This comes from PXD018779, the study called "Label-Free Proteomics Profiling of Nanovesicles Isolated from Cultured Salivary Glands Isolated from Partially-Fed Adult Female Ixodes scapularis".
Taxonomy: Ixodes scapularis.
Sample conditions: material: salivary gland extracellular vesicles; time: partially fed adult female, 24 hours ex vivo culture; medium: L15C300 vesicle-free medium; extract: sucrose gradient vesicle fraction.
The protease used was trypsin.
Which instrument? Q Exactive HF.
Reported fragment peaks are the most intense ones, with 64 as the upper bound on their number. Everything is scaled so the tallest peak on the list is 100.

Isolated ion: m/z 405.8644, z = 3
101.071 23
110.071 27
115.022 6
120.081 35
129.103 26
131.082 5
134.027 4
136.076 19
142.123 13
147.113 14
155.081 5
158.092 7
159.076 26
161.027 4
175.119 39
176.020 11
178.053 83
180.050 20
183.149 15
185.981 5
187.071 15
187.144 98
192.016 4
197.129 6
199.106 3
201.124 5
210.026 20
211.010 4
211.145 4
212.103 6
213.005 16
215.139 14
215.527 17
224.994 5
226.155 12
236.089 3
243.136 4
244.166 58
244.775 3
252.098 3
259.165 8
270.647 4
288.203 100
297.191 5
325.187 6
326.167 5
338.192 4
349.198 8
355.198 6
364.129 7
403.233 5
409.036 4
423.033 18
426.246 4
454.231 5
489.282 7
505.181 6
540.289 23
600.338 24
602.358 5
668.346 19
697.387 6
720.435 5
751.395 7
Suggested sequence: TIDAM(ox)QHDLR - 0.99
Calculated monoisotopic mass: 1214.5714 Da; Error: -0.0 ppm; Explained intensity: 38%; Cleavages seen: 6 of 9; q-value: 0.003; Order taken from the database: T1-I2, D3-M5
Ions assigned:
101.071 → immonium Q
110.071 → immonium H
158.092 → y1-NH3+
175.119 → y1+
187.144 → a2+
197.129 → b2-H2O+
215.139 → b2+
270.647 → y4++
288.203 → y2+
326.167 → y5-NH3++
403.233 → y3+
540.289 → y4+
668.346 → y5+